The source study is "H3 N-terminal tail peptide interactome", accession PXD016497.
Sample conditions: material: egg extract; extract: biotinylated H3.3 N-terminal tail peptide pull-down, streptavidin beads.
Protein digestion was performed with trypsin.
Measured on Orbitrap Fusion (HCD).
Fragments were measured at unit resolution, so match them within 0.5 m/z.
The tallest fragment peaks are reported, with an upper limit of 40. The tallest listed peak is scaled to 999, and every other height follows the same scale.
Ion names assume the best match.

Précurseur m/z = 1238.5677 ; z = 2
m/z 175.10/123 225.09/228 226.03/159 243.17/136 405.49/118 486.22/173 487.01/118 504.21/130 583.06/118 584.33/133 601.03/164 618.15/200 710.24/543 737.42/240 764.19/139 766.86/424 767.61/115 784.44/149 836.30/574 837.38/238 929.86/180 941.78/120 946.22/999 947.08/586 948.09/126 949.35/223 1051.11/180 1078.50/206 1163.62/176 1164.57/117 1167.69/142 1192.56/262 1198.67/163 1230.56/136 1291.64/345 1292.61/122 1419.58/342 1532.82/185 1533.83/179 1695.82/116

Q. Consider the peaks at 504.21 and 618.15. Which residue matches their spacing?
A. It works out to 113.94, which fits asparagine (N) (residue mass 114.04).

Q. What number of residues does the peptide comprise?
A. 20 amino acid residues.

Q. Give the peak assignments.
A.
836.30  b7
710.24  b12²⁺
766.86  b13²⁺
1291.64  b11
1419.58  b12
1192.56  b10
737.42  b6
837.38  b7 iso1
225.09  b2
949.35  b8
1078.50  b9
618.15  y5
1532.82  b13
929.86  b15²⁺ or y15-H2O²⁺
1051.11  b17²⁺
1533.83  b13 iso1
486.22  b4
764.19  y6-NH3
504.21  y4
1292.61  b11 iso1
583.06  b5-NH3
1695.82  b14

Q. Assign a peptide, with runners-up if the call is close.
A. SHFNNHVLENVQLYYNQNNE (prob. 99%)